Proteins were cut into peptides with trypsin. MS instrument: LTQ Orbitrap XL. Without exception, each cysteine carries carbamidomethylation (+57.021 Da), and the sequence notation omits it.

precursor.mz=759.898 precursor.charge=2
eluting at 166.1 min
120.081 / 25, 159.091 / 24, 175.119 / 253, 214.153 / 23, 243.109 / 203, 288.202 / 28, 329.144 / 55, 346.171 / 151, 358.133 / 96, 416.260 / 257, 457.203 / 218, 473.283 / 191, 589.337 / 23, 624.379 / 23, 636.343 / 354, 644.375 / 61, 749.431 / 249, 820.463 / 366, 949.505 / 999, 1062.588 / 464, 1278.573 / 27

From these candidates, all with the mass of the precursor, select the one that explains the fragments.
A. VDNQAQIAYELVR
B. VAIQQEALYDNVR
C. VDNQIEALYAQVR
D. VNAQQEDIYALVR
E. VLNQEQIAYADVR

C; VDNQIEALYAQVR. The counts of b and y ions that match are 4 for A, 1 for B, 9 for C, 1 for D and 1 for E.

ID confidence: confident
Assignments: 949.505 y8; 1062.588 y9; 820.463 y7; 636.343 y5; 175.119 y1; 749.431 y6; 457.203 b4; 243.109 internal NQ; 473.283 y4; 358.133 internal DNQ; 329.144 b3